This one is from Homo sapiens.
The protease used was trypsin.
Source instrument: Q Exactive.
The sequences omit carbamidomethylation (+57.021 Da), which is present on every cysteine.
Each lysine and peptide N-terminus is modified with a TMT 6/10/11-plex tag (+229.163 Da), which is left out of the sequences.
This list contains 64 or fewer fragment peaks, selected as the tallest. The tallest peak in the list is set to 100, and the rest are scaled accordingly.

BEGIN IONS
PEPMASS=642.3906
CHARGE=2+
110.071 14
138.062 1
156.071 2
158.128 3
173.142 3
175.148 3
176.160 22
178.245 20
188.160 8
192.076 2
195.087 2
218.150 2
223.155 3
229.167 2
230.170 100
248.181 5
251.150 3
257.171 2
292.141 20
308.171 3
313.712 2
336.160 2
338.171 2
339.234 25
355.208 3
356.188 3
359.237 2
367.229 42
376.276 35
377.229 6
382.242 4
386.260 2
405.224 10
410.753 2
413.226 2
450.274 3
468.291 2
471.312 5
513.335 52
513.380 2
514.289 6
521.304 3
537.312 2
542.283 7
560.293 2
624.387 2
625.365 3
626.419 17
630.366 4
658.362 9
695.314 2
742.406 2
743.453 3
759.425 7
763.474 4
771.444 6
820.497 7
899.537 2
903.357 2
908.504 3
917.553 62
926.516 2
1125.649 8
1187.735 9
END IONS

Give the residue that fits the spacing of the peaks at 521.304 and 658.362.
The gap amounts to 137.058; the matching residue is histidine (H) at residue mass 137.059.

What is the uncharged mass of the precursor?
In daltons, 1282.767, from (m/z − 1.00728) × 2.

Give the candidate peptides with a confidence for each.
HPGHIHK
Probability: 95%
Next best: HPGHLHK (prob. 5%)
Mass alone cannot separate the I and L versions.

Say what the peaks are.
110.07 [immonium H], 195.09 [int(GH)], 223.16 [int(HI-CO)], 230.17 [cleaved tag], 251.15 [int(HI)], 292.14 [int(PGH)], 308.17 [int(GHI)], 339.23 [a1], 367.23 [b1], 376.28 [y1], 382.24 [y4(2+)], 405.22 [int(PGHI)], 410.75 [y5(2+)], 513.34 [y2], 521.30 [b3], 542.28 [int(PGHIH)], 626.42 [y3], 630.37 [a4], 658.36 [b4], 743.45 [a5], 763.47 [y4], 771.44 [b5], 820.50 [y5], 908.50 [b6], 917.55 [y6]

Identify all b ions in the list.
b1, b3, b4, b5 and b6.